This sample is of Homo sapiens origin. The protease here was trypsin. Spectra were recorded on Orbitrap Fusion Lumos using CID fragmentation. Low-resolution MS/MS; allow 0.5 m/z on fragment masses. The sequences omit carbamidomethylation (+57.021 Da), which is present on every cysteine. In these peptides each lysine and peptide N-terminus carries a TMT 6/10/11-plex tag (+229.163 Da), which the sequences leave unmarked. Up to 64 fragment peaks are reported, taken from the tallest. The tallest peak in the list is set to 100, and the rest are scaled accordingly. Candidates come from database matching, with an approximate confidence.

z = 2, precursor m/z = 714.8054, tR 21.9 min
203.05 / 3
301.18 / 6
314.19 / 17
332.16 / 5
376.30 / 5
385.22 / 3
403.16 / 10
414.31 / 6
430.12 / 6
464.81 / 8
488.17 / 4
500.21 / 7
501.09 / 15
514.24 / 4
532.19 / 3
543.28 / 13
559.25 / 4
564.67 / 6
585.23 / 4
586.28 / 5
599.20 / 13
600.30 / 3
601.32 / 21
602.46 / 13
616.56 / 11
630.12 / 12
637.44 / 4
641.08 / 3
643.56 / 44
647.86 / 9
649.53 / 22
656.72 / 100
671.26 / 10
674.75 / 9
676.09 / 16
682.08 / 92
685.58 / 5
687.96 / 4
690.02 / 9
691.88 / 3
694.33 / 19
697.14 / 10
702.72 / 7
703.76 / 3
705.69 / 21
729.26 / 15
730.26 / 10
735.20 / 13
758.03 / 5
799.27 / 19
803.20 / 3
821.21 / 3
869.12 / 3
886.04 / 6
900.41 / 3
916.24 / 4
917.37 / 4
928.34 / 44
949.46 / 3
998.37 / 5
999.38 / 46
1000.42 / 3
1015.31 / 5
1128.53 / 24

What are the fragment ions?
[(999.38, "b7"), (928.34, "b6"), (1128.53, "b8"), (705.69, "p-H2O^2"), (799.27, "b5"), (501.09, "y4"), (543.28, "b3"), (630.12, "y5"), (671.26, "b4"), (403.16, "y4-H3PO4"), (414.31, "b2"), (430.12, "y3"), (332.16, "y3-H3PO4"), (758.03, "y6"), (1015.31, "y8"), (998.37, "y8-NH3"), (203.05, "y2-H3PO4"), (532.19, "y5-H3PO4"), (1000.42, "b7 isotope"), (900.41, "a6"), (869.12, "y7-NH3")]

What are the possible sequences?
ALEQQEAES[Phospho]D
Match confidence: firm
Other possibilities: none close

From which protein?
Protein MAK16 homolog (MAK16, Q9BXY0), residues 189 to 198.

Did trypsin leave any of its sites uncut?
None were missed.